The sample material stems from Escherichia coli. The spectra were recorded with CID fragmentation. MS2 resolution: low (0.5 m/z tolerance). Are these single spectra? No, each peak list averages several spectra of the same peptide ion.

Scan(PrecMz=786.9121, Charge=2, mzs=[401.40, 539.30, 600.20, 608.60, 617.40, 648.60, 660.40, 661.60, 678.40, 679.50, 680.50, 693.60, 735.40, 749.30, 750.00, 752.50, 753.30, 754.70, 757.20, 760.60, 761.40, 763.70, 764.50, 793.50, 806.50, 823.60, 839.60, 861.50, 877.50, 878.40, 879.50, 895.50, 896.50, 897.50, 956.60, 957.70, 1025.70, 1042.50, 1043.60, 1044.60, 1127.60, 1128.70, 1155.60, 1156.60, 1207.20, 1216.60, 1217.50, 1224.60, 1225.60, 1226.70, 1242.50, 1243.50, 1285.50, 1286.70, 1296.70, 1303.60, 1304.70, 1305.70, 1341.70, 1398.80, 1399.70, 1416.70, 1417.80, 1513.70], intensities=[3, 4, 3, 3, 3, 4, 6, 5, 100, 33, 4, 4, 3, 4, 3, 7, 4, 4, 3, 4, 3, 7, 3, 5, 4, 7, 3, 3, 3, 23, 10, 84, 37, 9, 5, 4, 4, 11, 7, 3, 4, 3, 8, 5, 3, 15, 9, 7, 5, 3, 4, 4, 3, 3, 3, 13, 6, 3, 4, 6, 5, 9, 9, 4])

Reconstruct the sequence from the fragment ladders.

The 2+ precursor ion, m/z 786.9121, has neutral mass 1571.810 Da.

y-ion ladder, read starting at the C-terminus, from H2O plus a proton (19.018):
y(n) 678.40: +659.38 = an unresolved gap
y(n) 793.50: +115.10 = D
y(n) 956.60: +163.10 = Y
y(n) 1216.60: +260.00 = a mass that would fit E + M, or F + L/I, or L/I + M(+15.99), or P + Y
y(n) 1303.60: +87.00 = S
y(n) 1416.70: +113.10 = L/I
Interval from the last y ion to the full peptide (MH+): 156.12 = R

We read the b series from the N-terminus, starting from a proton (1.007):
b(n) 617.40: +616.39 = an unresolved gap
b(n) 895.50: +278.10 = a mass that would fit D + Y, or F + M, or M + M(+15.99)
b(n) 1042.50: +147.00 = F
b(n) 1155.60: +113.10 = L/I
b(n) 1242.50: +86.90 = S
b(n) 1341.70: +99.20 = V
Last b ion to MH+ minus water: 213.11 = a mass that would fit G + R, or N + V

Putting the steps together: RLS[260.00]YDFLSV[213.11]. This is not a full sequence. Mass does not tell L from I, so L stands for either.

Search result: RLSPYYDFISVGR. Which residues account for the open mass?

PY accounts for the 260.00 gap (calc. 260.116).
GR accounts for the 213.11 gap (calc. 213.123).
Whole peptide: calculated 1571.810 Da, measured 1571.810.

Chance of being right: 0.99
Peak assignments: 678.40 y6, 895.50 b7, 896.50 b7 M+1, 679.50 y6 M+1, 878.40 b7-NH3, 1216.60 y10, 1303.60 y11, 1042.50 b8, 879.50 b7-NH3 M+1, 1217.50 y10 M+1, 1417.80 y12 M+1, 1416.70 y12, 1155.60 b9, 1043.60 b8 M+1, 1224.60 b10-H2O, 1304.70 y11 M+1, 660.40 y6-H2O, 1156.60 b9 M+1, 793.50 y7, 956.60 y8, 1242.50 b10, 1127.60 a9, 957.70 y8 M+1, 1341.70 b11, 617.40 b5, 1286.70 y11-NH3, 877.50 b7-H2O